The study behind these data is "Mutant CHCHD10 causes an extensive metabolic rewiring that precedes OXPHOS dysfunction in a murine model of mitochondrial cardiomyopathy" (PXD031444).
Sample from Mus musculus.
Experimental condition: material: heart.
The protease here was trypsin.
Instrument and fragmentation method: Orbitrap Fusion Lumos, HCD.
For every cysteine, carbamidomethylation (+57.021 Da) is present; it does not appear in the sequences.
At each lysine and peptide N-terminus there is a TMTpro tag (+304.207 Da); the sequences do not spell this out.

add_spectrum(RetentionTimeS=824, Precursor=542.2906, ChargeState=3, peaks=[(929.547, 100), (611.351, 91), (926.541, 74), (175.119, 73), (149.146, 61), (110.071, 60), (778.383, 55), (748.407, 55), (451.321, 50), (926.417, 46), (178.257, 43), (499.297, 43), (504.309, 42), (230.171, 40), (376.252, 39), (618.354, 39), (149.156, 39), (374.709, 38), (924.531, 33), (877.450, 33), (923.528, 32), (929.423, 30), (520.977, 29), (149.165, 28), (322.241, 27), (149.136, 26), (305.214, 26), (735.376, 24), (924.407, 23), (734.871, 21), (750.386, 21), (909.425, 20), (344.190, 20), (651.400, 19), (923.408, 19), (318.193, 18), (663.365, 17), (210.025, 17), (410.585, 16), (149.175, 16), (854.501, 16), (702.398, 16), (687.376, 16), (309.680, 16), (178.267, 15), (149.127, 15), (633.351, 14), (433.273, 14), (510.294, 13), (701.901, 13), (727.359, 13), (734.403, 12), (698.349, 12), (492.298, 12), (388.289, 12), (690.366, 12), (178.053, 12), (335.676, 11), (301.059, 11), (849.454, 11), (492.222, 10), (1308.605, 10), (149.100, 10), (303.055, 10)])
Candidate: AQNCVHCK
Match probability: 99%
Molecular formula: C55[13C]14H115N17[15N]4O19S2; Calculated mass: 1623.8471 Da; Share of listed intensity explained: 31%; Bonds covered: 7 of 7; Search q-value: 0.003; Protein match: Electron transfer flavoprotein-ubiquinone oxidoreductase, mitochondrial (Etfdh, Q921G7); Specificity: one end was not made by the enzyme; Residues whose order the peaks leave open: none
Annotated peaks: [(451.321, "y_1"), (611.351, "y_2"), (748.407, "y_3"), (374.709, "y_3^2"), (376.252, "b_1"), (504.309, "b_2"), (618.354, "b_3"), (778.383, "b_4"), (877.450, "b_5"), (750.386, "a_4"), (849.454, "a_5"), (110.071, "immonium H"), (305.214, "tag ion")]